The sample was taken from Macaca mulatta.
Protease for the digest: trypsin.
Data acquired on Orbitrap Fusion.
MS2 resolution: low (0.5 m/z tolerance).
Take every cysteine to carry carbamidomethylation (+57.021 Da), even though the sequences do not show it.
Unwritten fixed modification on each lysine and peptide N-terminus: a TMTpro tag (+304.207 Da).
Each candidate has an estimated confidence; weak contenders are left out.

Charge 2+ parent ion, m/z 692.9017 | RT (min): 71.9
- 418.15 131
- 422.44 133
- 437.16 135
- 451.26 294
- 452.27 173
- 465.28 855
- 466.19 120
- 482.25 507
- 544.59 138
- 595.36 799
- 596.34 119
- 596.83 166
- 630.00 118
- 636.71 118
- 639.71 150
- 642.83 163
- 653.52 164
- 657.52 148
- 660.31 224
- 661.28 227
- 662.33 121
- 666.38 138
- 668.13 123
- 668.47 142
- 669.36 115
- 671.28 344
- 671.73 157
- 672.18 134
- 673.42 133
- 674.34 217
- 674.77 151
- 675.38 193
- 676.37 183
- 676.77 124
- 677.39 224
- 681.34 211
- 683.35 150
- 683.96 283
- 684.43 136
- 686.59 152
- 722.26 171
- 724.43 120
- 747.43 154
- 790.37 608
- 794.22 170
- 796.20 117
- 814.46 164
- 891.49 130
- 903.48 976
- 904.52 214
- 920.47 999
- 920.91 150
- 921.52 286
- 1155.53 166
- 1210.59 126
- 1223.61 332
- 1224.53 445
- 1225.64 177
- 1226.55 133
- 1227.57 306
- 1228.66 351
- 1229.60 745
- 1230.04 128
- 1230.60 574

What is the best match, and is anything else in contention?
CPVEIPPIR
Chance of being right: 0.99
Also possible: none

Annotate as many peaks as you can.
437.16: a1, 465.28: b1, 466.19: b1 iso1, 482.25: y4, 595.36: y5, 596.34: y5 iso1, 661.28: b3, 662.33: b3 iso1, 683.96: prec-H2O^2, 724.43: y6, 790.37: b4, 903.48: b5, 904.52: b5 iso1, 920.47: y8, 1210.59: b8

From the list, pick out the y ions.
y4, y5, y6 and y8.

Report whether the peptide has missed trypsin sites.
The peptide contains none.

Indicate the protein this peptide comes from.
Keratinocyte proline rich protein (KPRP, A0A5F7ZAF3), residues 343 to 351; the same sequence is also encoded elsewhere (other genes: 1).

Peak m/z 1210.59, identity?
The signal at m/z 1210.59 corresponds to b8, namely the first 8 residues (CPVEIPPI), charge 1+.